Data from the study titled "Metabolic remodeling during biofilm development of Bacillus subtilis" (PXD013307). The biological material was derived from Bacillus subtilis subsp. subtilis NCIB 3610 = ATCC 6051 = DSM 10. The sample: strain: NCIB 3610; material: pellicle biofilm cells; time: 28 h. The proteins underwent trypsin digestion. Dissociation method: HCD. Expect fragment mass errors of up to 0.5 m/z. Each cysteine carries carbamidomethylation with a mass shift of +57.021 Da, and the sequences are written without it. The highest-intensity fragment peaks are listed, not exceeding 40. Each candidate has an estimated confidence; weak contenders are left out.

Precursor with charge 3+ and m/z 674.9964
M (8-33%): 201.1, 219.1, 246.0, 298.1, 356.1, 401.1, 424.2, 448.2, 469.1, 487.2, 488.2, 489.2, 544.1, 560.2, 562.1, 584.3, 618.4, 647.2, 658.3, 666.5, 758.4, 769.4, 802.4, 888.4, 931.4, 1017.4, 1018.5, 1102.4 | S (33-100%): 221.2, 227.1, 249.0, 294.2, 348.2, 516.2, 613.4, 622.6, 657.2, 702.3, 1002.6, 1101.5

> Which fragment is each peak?
401.1 y3; 201.1 y3++; 516.2 y4; 702.3 y5; 888.4 y6; 1017.4 y7; 622.6 y9++; 487.2 b4; 584.3 b5; 298.1 b2-H2O; 469.1 b4-H2O; 1018.5 y7 isotope

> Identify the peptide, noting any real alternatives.
1) EWGNPPVPEEWWDIIR: almost certain, 99%

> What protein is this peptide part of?
SPbeta prophage-derived aminoglycoside N(3')-acetyltransferase-like protein YokD (yokD, O32003), residues 79 to 94.

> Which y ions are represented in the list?
y3, y4, y5, y6, y7 and y9.

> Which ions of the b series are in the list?
b4 and b5.

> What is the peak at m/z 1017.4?
The ion y7 accounts for m/z 1017.4: the last 7 residues (EWWDIIR), charge 1+.